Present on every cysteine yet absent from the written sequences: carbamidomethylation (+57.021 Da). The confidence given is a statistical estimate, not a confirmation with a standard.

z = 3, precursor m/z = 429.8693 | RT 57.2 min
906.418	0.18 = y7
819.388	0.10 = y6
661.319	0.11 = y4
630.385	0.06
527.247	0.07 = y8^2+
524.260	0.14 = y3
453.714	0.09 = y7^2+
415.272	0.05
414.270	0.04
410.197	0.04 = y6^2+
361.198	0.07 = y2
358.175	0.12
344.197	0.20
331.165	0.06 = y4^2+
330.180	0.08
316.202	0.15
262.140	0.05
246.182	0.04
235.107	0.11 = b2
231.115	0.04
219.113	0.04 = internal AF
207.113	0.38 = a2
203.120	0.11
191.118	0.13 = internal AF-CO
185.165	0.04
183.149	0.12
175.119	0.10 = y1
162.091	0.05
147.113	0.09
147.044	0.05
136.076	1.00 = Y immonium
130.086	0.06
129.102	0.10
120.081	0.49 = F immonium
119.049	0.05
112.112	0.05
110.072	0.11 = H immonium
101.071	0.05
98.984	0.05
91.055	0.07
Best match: YAFSGTHYWR
Confidence: 0.99
Modified residues: none
Monoisotopic mass: 1286.5833 Da
Error: +2.2 ppm
Intensity explained: 65%
Cleavages seen: 7 of 9
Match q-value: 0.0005
Source protein: Hemopexin (HPX, P02790)
Protein positions: 275-284
Species: Homo sapiens
Precursor neutral mass: 1286.586 Da
Specificity: one end was not made by the enzyme
Residues the ladder does not order: Y1-A2, G5-T6

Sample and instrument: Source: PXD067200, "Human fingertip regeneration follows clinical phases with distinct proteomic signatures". Sample organism: Homo sapiens. The sample: material: wound fluid; clinical group: fingertip amputation wound; treatment: silicone finger cap. Cleaved with trypsin. Spectra were acquired on Q Exactive HF.